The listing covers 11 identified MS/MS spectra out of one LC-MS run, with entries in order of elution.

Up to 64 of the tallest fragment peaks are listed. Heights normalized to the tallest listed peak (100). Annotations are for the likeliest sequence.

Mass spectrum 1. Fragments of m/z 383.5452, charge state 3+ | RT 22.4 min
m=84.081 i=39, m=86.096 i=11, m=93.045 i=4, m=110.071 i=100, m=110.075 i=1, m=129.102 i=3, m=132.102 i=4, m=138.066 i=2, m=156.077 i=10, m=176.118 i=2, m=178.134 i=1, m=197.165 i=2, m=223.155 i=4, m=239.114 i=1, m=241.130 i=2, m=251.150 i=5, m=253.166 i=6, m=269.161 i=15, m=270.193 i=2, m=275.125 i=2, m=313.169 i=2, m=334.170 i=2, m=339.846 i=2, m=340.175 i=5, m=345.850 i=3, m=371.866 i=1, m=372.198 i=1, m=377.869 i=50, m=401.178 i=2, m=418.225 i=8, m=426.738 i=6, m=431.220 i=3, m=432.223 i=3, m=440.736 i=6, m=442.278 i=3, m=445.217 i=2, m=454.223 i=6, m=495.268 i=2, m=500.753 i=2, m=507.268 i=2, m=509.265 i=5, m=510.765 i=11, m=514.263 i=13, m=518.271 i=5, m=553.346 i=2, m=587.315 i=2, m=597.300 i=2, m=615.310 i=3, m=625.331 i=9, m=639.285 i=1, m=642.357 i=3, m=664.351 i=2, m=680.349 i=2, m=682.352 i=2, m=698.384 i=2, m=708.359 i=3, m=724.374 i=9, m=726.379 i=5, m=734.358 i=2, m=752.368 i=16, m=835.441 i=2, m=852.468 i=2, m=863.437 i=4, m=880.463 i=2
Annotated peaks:
mz,ion
132.102,y1 +L
269.161,y2 +H
507.268,y4 +TH
454.223,y7²⁺ +RED
510.765,y8²⁺ +L
642.357,b5
880.463,b7 +TH
440.736,b7²⁺
509.265,b8²⁺ +H
251.150,y2-H2O
445.217,y7-H2O²⁺
625.331,b5-NH3
313.169,b5-NH3²⁺
726.379,b6-NH3
863.437,b7-NH3
432.223,b7-NH3²⁺
500.753,b8-NH3²⁺
852.468,a7
377.869,prec-NH3³⁺
239.114,internal-TH
270.193,internal-LR
275.125,internal-HH
401.178,internal-RED
514.263,internal-LRED
84.081,imm(K-NH3)
86.096,imm(L/I)
110.071,imm(H)
Peptide: KLREDTHHL
Probability: 0.99
Formula: C49H81N17O15
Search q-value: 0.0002
Protein: Hydroxymethylglutaryl-CoA synthase, cytoplasmic (HMGCS1, Q01581)
Organism: Homo sapiens
Neutral mass: 1147.614 Da
Residues whose order the peaks leave open: R3-D5, T6-H7

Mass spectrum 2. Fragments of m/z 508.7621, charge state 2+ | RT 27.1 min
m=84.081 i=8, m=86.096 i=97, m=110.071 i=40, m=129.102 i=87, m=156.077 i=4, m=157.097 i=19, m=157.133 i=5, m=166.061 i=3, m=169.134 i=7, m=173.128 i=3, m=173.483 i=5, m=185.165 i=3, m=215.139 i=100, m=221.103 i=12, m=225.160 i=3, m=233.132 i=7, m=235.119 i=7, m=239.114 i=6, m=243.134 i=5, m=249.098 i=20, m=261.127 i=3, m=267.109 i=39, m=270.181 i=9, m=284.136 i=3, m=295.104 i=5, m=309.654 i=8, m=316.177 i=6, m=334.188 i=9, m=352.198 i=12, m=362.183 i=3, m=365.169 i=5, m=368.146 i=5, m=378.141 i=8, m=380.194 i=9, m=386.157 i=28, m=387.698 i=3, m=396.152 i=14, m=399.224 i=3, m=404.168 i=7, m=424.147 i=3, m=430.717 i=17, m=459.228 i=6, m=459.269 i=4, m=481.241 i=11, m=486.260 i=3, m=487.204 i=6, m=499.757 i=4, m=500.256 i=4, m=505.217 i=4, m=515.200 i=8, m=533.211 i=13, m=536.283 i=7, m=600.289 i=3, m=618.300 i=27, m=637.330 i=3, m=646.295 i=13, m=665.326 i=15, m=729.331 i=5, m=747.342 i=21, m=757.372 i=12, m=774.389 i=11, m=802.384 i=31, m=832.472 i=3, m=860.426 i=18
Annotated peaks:
mz,ion
215.139,y2 +PV
352.198,y3 +H
481.241,y4 +E
618.300,y5 +H
309.654,y5²⁺
747.342,y6 +E
860.426,y7 +I
430.717,y7²⁺
157.097,b2 +GV
270.181,b3 +I
399.224,b4 +E
536.283,b5 +H
665.326,b6 +E
802.384,b7 +H
334.188,y3-H2O
600.289,y5-H2O
729.331,y6-H2O
365.169,y6-H2O²⁺
129.102,a2
637.330,a6
774.389,a7
499.757,prec-H2O²⁺
235.119,internal-HP
239.114,internal-EH-CO
243.134,internal-IE
249.098,internal-EH-H2O
267.109,internal-EH
362.183,internal-IEH-H2O
378.141,internal-EHE-H2O
380.194,internal-IEH
386.157,internal-HEH-H2O
396.152,internal-EHE
404.168,internal-HEH
533.211,internal-EHEH
86.096,imm(L/I)
110.071,imm(H)
500.256,prec-H2O²⁺ M+1
Peptide: GVIEHEHPV
Probability: 0.99
Formula: C45H69N13O14
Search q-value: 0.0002
Protein: Disabled homolog 2 (DAB2, P98082)
Organism: Homo sapiens
Neutral mass: 1015.510 Da
Residues whose order the peaks leave open: G1-V2, P8-V9

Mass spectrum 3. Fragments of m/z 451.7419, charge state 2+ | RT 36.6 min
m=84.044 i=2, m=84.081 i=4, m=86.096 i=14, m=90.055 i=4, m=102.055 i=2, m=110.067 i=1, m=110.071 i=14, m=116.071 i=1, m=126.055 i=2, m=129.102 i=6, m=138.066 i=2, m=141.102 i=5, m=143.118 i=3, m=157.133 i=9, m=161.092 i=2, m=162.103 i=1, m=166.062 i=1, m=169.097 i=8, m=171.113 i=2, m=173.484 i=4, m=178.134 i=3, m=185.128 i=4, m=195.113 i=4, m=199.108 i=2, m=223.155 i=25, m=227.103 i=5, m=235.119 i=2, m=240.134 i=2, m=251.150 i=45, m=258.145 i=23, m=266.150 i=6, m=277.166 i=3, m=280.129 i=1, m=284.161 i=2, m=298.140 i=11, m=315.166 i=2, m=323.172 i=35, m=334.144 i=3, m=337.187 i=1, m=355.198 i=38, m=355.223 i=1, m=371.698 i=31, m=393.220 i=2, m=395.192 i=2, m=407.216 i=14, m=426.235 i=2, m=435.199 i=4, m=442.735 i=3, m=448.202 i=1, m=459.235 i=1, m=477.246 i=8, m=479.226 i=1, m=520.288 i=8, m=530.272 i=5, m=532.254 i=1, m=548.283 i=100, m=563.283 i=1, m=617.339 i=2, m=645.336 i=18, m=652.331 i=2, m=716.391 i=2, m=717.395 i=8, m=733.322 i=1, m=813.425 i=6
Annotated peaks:
mz,ion
90.055,y1 +A
161.092,y2 +A
258.145,y3 +P
355.198,y4 +P
426.235,y5 +A
652.331,y7 +PE
251.150,b2 +HL
477.246,b4 +PE
548.283,b5 +A
645.336,b6 +P
323.172,b6²⁺
371.698,b7²⁺ +P
813.425,b8 +A
407.216,b8²⁺
240.134,y3-H2O
337.187,y4-H2O
459.235,b4-H2O
530.272,b5-H2O
223.155,a2
520.288,a5
617.339,a6
442.735,prec-H2O²⁺
141.102,internal-AP-CO
169.097,internal-AP
195.113,internal-PP
199.108,internal-PE-CO
227.103,internal-PE
266.150,internal-APP
280.129,internal-PEA-H2O
298.140,internal-PEA
395.192,internal-PEAP
563.283,internal-PEAPPA
84.044,imm(E-H2O)
86.096,imm(L/I)
102.055,imm(E)
110.071,imm(H)
Peptide: HLPEAPPAA
Probability: 0.98
Formula: C41H63N11O12
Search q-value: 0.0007
Protein: V-set and transmembrane domain-containing protein 2-like protein (VSTM2L, Q96N03)
Organism: Homo sapiens
Neutral mass: 901.469 Da
Residues whose order the peaks leave open: H1-L2, P3-E4

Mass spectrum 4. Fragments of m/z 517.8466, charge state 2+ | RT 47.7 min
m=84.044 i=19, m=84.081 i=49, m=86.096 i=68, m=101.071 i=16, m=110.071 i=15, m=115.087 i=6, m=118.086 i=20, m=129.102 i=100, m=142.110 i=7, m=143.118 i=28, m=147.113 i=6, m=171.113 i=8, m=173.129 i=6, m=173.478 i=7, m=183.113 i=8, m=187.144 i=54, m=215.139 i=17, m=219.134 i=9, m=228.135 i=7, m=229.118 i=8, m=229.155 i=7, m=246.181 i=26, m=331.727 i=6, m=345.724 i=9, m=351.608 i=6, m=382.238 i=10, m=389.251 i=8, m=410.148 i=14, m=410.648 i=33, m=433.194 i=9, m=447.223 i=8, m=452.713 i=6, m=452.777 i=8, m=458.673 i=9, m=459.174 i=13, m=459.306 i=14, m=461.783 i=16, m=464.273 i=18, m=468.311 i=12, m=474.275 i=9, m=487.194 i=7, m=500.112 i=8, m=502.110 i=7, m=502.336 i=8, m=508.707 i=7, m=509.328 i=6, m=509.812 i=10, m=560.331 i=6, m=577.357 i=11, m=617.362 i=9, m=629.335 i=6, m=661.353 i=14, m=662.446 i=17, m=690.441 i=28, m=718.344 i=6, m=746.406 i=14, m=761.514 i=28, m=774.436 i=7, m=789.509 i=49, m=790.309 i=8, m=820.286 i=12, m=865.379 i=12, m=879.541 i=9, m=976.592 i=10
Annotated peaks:
mz,ion
118.086,y1 +V
246.181,y2 +K
171.113,b2 +GL
464.273,b4 +HR
577.357,b5 +L
690.441,b6 +L
345.724,b6²⁺
789.509,b7 +V
459.306,b8²⁺ +K
229.155,y2-NH3
560.331,b5-NH3
143.118,a2
662.446,a6
761.514,a7
509.328,prec-NH3²⁺
84.081,imm(K-NH3)
86.096,imm(L/I)
110.071,imm(H)
Peptide: GLHRLLVKV
Probability: 0.99
Formula: C48H87N15O10
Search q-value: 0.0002
Protein: Protocadherin-20 (PCDH20, Q8N6Y1)
Organism: Homo sapiens
Neutral mass: 1033.679 Da
Residues whose order the peaks leave open: G1-L2, H3-R4
Apparently also in the isolation window: GLM[Oxidation]EDPMKV (2+), giving y4 474.275, y6 718.344, b7 790.309, y7 865.379

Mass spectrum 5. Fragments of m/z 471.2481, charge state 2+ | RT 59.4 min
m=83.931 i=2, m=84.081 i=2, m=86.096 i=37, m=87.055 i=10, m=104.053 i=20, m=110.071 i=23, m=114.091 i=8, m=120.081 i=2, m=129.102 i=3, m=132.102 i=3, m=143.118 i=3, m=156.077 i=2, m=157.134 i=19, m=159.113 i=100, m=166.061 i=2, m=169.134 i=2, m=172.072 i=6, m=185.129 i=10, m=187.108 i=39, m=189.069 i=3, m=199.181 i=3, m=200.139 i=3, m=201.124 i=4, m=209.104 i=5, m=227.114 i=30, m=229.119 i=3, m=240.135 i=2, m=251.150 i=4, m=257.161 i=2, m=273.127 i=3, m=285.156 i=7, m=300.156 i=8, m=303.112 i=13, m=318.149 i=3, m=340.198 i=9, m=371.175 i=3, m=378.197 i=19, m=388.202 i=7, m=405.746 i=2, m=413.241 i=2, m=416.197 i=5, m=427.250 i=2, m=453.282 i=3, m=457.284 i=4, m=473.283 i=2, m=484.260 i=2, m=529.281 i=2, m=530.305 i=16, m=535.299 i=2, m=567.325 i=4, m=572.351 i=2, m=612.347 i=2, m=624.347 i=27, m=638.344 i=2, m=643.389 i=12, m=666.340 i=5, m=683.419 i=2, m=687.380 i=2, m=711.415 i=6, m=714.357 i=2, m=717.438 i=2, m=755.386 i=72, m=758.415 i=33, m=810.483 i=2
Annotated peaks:
mz,ion
227.114,y2 +HA
340.198,y3 +I
453.282,y4 +I
567.325,y5 +N
624.347,y6 +G
755.386,y7 +M
378.197,y7²⁺
187.108,b2 +SV
318.149,b3 +M
209.104,y2-H2O
159.113,a2
172.072,internal-GN
189.069,internal-MG
251.150,internal-IH
285.156,internal-GNI
303.112,internal-MGN
416.197,internal-MGNI
86.096,imm(L/I)
87.055,imm(N)
104.053,imm(M)
110.071,imm(H)
Peptide: SVMGNIIHA
Probability: 0.99
Formula: C40H68N12O12S
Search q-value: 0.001
Protein: Histone-lysine N-methyltransferase SETD1A (SETD1A, O15047)
Organism: Homo sapiens
Neutral mass: 940.482 Da
Residues whose order the peaks leave open: S1-V2, H8-A9

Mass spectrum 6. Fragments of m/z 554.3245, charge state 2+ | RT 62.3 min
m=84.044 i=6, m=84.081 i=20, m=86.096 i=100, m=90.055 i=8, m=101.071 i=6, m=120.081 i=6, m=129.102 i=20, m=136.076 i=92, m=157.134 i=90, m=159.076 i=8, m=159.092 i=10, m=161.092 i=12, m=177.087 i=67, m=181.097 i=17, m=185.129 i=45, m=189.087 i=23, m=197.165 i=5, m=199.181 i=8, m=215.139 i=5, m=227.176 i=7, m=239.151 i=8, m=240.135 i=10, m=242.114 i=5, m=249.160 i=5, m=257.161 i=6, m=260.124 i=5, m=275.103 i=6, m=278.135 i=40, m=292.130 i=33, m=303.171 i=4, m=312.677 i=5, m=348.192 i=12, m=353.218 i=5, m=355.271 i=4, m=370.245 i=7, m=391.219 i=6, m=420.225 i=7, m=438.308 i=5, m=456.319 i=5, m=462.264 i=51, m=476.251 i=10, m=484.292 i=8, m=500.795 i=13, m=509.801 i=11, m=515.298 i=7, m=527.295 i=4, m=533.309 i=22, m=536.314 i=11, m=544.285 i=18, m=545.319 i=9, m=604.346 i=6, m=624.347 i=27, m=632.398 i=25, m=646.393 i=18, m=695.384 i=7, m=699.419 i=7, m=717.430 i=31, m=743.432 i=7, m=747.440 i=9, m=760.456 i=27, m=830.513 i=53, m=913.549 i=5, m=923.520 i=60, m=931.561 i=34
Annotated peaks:
mz,ion
90.055,y1 +A
177.087,y2 +S
278.135,y3 +T
391.219,y4 +I
632.398,y6 +KL
760.456,y7 +Q
923.520,y8 +Y
462.264,y8²⁺
185.129,b2 +AL
348.192,b3 +Y
476.251,b4 +Q
604.346,b5 +K
717.430,b6 +L
830.513,b7 +I
931.561,b8 +T
509.801,b9²⁺ +S
159.076,y2-H2O
260.124,y3-H2O
743.432,y7-NH3
699.419,b6-H2O
913.549,b8-H2O
500.795,b9-H2O²⁺
157.134,a2
545.319,prec-H2O²⁺
161.092,internal-TS-CO
189.087,internal-TS
199.181,internal-LI-CO
215.139,internal-IT
227.176,internal-LI
257.161,internal-QK
292.130,internal-YQ
355.271,internal-KLI
370.245,internal-QKL
420.225,internal-YQK
456.319,internal-KLIT
533.309,internal-LYQK
84.044,imm(Q-NH3)
84.081,imm(K-NH3)
86.096,imm(L/I)
101.071,imm(Q)
136.076,imm(Y)
Peptide: ALYQKLITSA
Probability: 0.99
Formula: C51H86N12O15
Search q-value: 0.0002
Protein: E3 ubiquitin-protein ligase UBR4 (UBR4, Q5T4S7)
Organism: Homo sapiens
Neutral mass: 1106.634 Da
Residues whose order the peaks leave open: A1-L2

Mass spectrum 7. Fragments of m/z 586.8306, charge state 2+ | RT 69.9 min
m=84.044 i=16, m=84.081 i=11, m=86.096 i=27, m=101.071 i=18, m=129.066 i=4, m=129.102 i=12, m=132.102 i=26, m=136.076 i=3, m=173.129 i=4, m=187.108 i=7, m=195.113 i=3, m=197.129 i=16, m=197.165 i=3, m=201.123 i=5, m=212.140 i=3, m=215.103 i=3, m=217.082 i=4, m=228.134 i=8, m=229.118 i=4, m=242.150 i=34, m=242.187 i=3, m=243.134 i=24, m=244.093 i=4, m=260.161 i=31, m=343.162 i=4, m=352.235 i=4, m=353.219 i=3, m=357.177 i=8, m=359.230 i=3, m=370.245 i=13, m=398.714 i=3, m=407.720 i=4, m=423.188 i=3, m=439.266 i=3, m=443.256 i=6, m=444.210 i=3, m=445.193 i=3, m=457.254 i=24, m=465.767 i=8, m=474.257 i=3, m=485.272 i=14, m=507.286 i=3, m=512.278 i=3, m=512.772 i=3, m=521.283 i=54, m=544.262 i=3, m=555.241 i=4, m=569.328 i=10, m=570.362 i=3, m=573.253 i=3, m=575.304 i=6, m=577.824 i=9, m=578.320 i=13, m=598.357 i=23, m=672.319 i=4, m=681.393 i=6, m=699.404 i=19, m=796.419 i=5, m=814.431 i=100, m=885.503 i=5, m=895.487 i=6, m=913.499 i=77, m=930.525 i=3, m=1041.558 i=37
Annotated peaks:
mz,ion
132.102,y1 +I
260.161,y2 +Q
359.230,y3 +V
474.257,y4 +D
575.304,y5 +T
242.187,b2 +KL
370.245,b3 +Q
485.272,b4 +D
598.357,b5 +L
699.404,b6 +T
814.431,b7 +D
407.720,b7²⁺
913.499,b8 +V
457.254,b8²⁺
1041.558,b9 +Q
521.283,b9²⁺
242.150,y2-H2O
243.134,y2-NH3
352.235,b3-H2O
353.219,b3-NH3
681.393,b6-H2O
796.419,b7-H2O
398.714,b7-H2O²⁺
895.487,b8-H2O
512.278,b9-H2O²⁺
512.772,b9-NH3²⁺
570.362,a5
885.503,a8
577.824,prec-H2O²⁺
578.320,prec-NH3²⁺
187.108,internal-DV-CO
201.123,internal-DL-CO
215.103,internal-DV
217.082,internal-TD
228.134,internal-VQ
229.118,internal-DL
244.093,internal-QD
343.162,internal-DVQ
357.177,internal-LQD
444.210,internal-TDVQ
445.193,internal-DLTD
84.044,imm(Q-NH3)
84.081,imm(K-NH3)
86.096,imm(L/I)
101.071,imm(Q)
Peptide: KLQDLTDVQI
Probability: 0.99
Formula: C51H89N13O18
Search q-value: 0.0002
Protein: SLAIN motif-containing protein 1 (SLAIN1, Q8ND83)
Organism: Homo sapiens
Neutral mass: 1171.647 Da
Residues whose order the peaks leave open: K1-L2

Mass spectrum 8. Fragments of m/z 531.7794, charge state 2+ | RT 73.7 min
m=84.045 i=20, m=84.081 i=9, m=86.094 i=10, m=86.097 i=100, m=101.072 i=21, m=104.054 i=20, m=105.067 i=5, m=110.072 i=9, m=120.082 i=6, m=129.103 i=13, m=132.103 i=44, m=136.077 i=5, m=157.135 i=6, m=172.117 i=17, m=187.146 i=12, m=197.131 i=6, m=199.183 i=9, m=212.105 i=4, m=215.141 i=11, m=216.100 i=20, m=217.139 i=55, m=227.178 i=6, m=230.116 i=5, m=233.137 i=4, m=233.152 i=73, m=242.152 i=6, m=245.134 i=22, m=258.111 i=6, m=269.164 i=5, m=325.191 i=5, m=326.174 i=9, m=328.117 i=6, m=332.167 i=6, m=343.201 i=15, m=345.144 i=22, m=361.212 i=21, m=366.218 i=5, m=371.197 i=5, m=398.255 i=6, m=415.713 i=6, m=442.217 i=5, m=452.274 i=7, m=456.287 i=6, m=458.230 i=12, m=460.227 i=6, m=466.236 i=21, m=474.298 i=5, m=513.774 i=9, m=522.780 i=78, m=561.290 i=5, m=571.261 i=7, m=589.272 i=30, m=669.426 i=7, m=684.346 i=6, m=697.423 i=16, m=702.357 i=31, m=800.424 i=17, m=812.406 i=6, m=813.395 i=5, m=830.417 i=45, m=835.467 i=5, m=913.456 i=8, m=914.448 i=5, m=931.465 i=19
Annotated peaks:
mz,ion
132.103,y1 +L
233.152,y2 +T
361.212,y3 +Q
474.298,y4 +I
245.134,b2 +ML
332.167,b3 +S
460.227,b4 +Q
589.272,b5 +E
702.357,b6 +I
830.417,b7 +Q
931.465,b8 +T
215.141,y2-H2O
343.201,y3-H2O
456.287,y4-H2O
800.424,y7-H2O
442.217,b4-H2O
571.261,b5-H2O
684.346,b6-H2O
812.406,b7-H2O
813.395,b7-NH3
913.456,b8-H2O
217.139,a2
522.780,prec-H2O²⁺
212.105,internal-QT-H2O
216.100,internal-SQ
230.116,internal-QT
242.152,internal-IQ
258.111,internal-QE
345.144,internal-SQE
371.197,internal-QEI
458.230,internal-LSQE
84.045,imm(E-H2O)
86.097,imm(L/I)
101.072,imm(Q)
104.054,imm(M)
Peptide: MLSQEIQTL
Probability: 0.99
Formula: C45H79N11O16S
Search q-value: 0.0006
Protein: Fasciculation and elongation protein zeta-2 (FEZ2, Q9UHY8)
Organism: Homo sapiens
Neutral mass: 1061.544 Da
Residues whose order the peaks leave open: M1-L2

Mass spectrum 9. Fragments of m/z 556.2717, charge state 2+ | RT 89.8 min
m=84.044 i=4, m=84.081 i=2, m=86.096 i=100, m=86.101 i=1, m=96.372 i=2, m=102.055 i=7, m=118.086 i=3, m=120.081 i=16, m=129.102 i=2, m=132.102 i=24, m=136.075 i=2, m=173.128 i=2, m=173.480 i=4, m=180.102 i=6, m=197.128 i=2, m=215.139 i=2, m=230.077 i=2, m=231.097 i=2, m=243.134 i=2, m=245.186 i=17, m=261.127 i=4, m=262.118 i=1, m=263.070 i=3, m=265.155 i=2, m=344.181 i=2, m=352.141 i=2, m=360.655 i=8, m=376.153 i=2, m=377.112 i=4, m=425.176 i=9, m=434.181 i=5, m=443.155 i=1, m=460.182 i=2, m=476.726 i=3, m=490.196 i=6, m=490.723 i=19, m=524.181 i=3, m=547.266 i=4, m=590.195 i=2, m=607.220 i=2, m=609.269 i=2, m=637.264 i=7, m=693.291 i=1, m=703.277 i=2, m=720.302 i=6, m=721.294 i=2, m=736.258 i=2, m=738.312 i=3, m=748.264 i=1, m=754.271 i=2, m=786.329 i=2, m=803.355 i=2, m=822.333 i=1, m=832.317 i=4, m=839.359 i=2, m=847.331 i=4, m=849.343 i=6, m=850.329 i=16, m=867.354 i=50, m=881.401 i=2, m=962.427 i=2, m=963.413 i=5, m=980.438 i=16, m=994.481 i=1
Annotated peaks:
mz,ion
132.102,y1 +I
245.186,y2 +I
261.127,b2 +IM[Oxidation]
376.153,b3 +D
490.196,b4 +N
637.264,b5 +F
738.312,b6 +T
867.354,b7 +E
980.438,b8 +I
197.128,b2-CH4SO
720.302,b6-H2O
803.355,b7-CH4SO
849.343,b7-H2O
850.329,b7-NH3
962.427,b8-H2O
963.413,b8-NH3
609.269,a5
839.359,a7
547.266,prec-H2O²⁺
215.139,internal-EI-CO
230.077,internal-DN
231.097,internal-TE
243.134,internal-EI
262.118,internal-NF
263.070,internal-M[Oxidation]D
344.181,internal-TEI
377.112,internal-M[Oxidation]DN
524.181,internal-M[Oxidation]DNF
84.044,imm(E-H2O)
86.096,imm(L/I)
102.055,imm(E)
120.081,imm(F)
Peptide: IM[Oxidation]DNFTEII
Probability: 0.99
Formula: C49H78N10O17S
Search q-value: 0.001
Protein: Mediator of RNA polymerase II transcription subunit 22 (MED22, Q15528)
Organism: Homo sapiens
Neutral mass: 1110.529 Da
Residues whose order the peaks leave open: I1-M2

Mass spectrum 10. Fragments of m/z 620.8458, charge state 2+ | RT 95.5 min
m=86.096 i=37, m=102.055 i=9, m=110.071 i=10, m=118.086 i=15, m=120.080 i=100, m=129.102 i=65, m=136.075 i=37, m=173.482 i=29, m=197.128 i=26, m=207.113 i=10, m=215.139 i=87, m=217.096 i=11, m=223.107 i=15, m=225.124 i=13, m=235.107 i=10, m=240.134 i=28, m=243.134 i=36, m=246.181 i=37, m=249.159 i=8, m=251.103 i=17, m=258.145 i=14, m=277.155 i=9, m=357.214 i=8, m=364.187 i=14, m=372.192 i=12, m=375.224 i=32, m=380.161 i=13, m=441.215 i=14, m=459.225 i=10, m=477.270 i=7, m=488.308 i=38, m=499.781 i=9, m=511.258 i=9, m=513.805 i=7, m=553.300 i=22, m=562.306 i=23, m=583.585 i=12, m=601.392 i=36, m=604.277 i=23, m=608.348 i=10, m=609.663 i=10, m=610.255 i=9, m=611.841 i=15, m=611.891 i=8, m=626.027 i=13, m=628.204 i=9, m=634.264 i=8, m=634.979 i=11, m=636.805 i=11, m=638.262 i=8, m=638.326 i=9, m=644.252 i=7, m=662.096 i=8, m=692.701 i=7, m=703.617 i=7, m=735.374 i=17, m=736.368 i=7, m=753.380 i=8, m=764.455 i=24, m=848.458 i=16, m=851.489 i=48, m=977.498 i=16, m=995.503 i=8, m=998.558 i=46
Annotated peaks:
mz,ion
118.086,y1 +V
246.181,y2 +K
375.224,y3 +E
488.308,y4 +I
601.392,y5 +L
764.455,y6 +Y
851.489,y7 +S
998.558,y8 +F
499.781,y8²⁺
243.134,b2 +EL
753.380,b6
995.503,b8 +IE
562.306,b9²⁺ +K
357.214,y3-H2O
225.124,b2-H2O
372.192,b3-H2O
459.225,b4-H2O
735.374,b6-H2O
848.458,b7-H2O
977.498,b8-H2O
553.300,b9-H2O²⁺
102.055,a1
215.139,a2
611.841,prec-H2O²⁺
207.113,internal-FS-CO
217.096,internal-FS-H2O
223.107,internal-SY-CO
235.107,internal-FS
240.134,internal-EK-H2O
249.159,internal-YL-CO
251.103,internal-SY
258.145,internal-EK
277.155,internal-YL
364.187,internal-SYL
477.270,internal-SYLI
511.258,internal-LFSY
86.096,imm(L/I)
120.080,imm(F)
136.075,imm(Y)
Peptide: ELFSYLIEKV
Probability: 0.99
Formula: C60H93N11O17
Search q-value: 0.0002
Protein: Melanoma antigen preferentially expressed in tumors (PRAME, P78395)
Organism: Homo sapiens
Neutral mass: 1239.677 Da
Residues whose order the peaks leave open: E1-L2

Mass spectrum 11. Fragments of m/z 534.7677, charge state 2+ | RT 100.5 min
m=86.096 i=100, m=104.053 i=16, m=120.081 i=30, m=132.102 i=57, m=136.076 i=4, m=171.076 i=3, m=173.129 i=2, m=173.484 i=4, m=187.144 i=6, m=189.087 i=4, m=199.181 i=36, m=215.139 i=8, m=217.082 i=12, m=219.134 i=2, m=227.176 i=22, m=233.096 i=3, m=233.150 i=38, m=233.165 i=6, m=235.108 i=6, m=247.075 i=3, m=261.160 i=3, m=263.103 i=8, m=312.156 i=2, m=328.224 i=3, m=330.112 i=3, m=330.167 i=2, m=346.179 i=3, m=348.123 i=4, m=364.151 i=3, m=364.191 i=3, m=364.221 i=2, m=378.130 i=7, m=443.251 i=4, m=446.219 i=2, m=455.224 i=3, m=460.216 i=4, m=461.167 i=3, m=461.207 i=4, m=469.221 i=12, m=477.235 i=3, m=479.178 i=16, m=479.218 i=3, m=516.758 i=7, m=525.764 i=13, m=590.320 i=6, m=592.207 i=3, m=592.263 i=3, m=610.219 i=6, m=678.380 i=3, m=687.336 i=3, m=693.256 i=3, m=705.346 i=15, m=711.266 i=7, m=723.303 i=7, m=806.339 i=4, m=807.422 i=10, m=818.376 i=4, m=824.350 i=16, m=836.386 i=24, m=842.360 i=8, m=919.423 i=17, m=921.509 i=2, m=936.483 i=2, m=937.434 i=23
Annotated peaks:
mz,ion
132.102,y1 +L
233.150,y2 +T
364.191,y3 +M
479.218,y4 +D
842.360,y7 +TDF
227.176,b2 +II
328.224,b3 +T
443.251,b4 +D
590.320,b5 +F
705.346,b6 +D
836.386,b7 +M
937.434,b8 +T
215.139,y2-H2O
346.179,y3-H2O
461.207,y4-H2O
723.303,y6-H2O
824.350,y7-H2O
687.336,b6-H2O
818.376,b7-H2O
919.423,b8-H2O
199.181,a2
525.764,prec-H2O²⁺
189.087,internal-TD-CO
217.082,internal-TD
233.096,internal-MT
235.108,internal-DF-CO
247.075,internal-DM
263.103,internal-DF
312.156,internal-ITD-H2O
330.112,internal-DMT-H2O
330.167,internal-ITD
348.123,internal-DMT
364.151,internal-TDF
378.130,internal-DFD
477.235,internal-ITDF
479.178,internal-TDFD
86.096,imm(L/I)
104.053,imm(M)
120.081,imm(F)
Peptide: IITDFDMTL
Probability: 0.99
Formula: C48H77N9O16S
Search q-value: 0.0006
Protein: Cytosolic 5'-nucleotidase 3A (NT5C3A, Q9H0P0)
Organism: Homo sapiens
Neutral mass: 1067.521 Da
Residues whose order the peaks leave open: none

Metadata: The sample is from Homo sapiens. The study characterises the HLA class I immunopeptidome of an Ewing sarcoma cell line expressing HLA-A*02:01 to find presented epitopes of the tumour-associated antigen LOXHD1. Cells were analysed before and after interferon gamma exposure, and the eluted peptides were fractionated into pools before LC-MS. The sample: run type: fraction series; strain: SK-N-MC expressing HLA-A*02:01; material: cells; health: Ewing sarcoma; treatment: interferon gamma; dose: 100 IU/mL; time: 24 h; extract: HLA class I peptides (bb7.2 immunoprecipitation); fraction: 1. No enzymatic digestion preceded the measurement of these peptides. These are HCD spectra acquired on Orbitrap Fusion.